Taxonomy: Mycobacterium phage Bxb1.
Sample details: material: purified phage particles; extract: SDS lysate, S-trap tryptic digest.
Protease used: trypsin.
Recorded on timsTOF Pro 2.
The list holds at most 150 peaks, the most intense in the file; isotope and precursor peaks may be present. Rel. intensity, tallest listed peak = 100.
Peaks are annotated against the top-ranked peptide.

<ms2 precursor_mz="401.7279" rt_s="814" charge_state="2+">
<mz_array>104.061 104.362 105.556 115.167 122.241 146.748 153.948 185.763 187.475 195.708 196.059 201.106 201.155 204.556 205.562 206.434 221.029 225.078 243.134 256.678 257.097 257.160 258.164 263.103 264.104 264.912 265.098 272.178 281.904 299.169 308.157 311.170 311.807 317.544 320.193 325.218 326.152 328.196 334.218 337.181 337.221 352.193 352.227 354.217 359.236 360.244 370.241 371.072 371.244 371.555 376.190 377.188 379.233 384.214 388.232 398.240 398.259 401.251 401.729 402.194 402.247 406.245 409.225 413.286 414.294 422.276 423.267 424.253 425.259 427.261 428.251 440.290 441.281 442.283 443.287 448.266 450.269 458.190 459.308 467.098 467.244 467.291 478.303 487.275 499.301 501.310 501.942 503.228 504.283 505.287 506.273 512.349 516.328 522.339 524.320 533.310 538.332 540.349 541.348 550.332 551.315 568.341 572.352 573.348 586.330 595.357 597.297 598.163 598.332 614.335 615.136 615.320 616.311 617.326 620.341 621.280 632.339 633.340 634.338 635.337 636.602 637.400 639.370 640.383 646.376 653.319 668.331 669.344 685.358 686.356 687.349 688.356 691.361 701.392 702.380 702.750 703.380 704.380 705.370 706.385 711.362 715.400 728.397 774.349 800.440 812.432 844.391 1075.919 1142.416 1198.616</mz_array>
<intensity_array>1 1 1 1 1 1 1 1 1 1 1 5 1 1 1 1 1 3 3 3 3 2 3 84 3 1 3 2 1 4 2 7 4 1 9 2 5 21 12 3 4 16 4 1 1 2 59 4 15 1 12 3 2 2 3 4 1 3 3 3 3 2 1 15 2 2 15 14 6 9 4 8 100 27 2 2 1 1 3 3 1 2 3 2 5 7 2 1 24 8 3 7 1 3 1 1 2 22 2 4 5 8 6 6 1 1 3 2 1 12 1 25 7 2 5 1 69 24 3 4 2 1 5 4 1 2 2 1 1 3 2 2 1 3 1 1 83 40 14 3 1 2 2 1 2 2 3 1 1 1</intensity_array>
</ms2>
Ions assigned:
* 263.103 = y2 +PM[+15.9949]
* 376.190 = y3 +I
* 504.283 = y4 +K
* 632.339 = y5 +Q
* 703.380 = y6 +A
* 352.193 = y6²⁺
* 299.169 = b3 +VAQ
* 427.261 = b4 +K
* 540.349 = b5 +I
* 637.400 = b6 +P
* 568.341 = y5-CH4SO
* 615.320 = y5-NH3
* 308.157 = y5-NH3²⁺
* 686.356 = y6-NH3
* 320.193 = y6-CH4SO²⁺
* 522.339 = b5-H2O
* 401.729 = parent²⁺
* 257.160 = QK internal
* 328.196 = AQK internal
* 370.241 = QKI internal
* 441.281 = AQKI internal
* 264.104 = y2 M+1
* 371.244 = QKI internal M+1
* 442.283 = AQKI internal M+1
* 443.287 = AQKI internal M+2
* 505.287 = y4 M+1
* 541.348 = b5 M+1
* 633.340 = y5 M+1
* 634.338 = y5 M+2
* 704.380 = y6 M+1
Putative peptide: VAQKIPM[+15.9949] (98%)
Mods: oxidation on M7; Precursor mass error: -0.8 ppm; Bond coverage: 6 of 6; Source protein: Major capsid protein (14, Q9B0A7); Position in protein: 43-49; Specificity: one end was not made by the enzyme